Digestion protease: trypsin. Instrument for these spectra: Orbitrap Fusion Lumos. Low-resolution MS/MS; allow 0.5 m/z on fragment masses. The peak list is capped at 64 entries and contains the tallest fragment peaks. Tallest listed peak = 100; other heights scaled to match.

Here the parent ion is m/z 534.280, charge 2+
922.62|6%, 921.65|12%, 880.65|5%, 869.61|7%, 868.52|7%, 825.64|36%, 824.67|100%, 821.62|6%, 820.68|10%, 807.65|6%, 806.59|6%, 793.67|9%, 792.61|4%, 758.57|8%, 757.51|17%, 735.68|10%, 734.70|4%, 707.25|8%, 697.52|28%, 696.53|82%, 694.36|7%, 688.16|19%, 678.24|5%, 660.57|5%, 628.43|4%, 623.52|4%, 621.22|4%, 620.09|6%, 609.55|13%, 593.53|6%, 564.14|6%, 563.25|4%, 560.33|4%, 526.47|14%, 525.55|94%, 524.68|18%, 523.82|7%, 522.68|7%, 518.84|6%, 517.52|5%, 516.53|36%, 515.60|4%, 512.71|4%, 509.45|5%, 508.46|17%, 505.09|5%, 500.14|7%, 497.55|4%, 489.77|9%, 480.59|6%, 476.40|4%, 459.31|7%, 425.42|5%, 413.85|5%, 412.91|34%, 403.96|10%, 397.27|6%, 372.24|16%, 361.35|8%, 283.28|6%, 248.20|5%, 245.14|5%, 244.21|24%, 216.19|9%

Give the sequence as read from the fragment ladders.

Neutral mass 1066.545 Da (precursor m/z 534.280, 2+).

y ladder from the C-terminus, baseline water + proton = 19.018:
y2 248.20: +229.18 = maybe D + N, or K/Q + T; order not shown
y3 361.35: +113.15 = L/I
y4 508.46: +147.11 = F
y5 609.55: +101.09 = T
y6 696.53: +86.98 = S
y7 824.67: +128.14 = K/Q
Interval from the last y ion to the full peptide (MH+): 242.88 = maybe D + K/Q, or E + N, or G + W, or R + S; order not shown

b series read N-terminus first; origin at a proton (1.007):
b2 244.21: +243.20 = maybe D + K/Q, or E + N, or G + W, or R + S; order not shown
b3 372.24: +128.03 = K/Q
b4 459.31: +87.07 = S
b5 560.33: +101.02 = T
b6 707.25: +146.92 = F
b7 820.68: +113.43 = L/I
b8 921.65: +100.97 = T
Between the last b ion and the whole peptide (MH+ - H2O): 127.89 = K/Q

These steps get as far as {243.20}(K/Q)STFLT(K/Q), leaving the gaps open. Leu and Ile weigh the same, so both are written L.

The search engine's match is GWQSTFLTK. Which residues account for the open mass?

GW accounts for the 243.20 gap (calc. 243.101).
Whole peptide: calculated 1066.545 Da, measured 1066.545.

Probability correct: 99%
Peak annotations: y2 at 248.20; y3 at 361.35; y4 at 508.46; y5 at 609.55; y6 at 696.53; y7 at 824.67; y7++ at 412.91; b2 at 244.21; b3 at 372.24; b4 at 459.31; b5 at 560.33; b6 at 707.25; b7 at 820.68; b8 at 921.65; y7-H2O at 806.59; y7-NH3 at 807.65; y7-H2O++ at 403.96; a2 at 216.19; parent-H2O++ at 525.55; y4 isotope at 509.45; y6 isotope at 697.52; b7 isotope at 821.62; y7 isotope at 825.64; b8 isotope at 922.62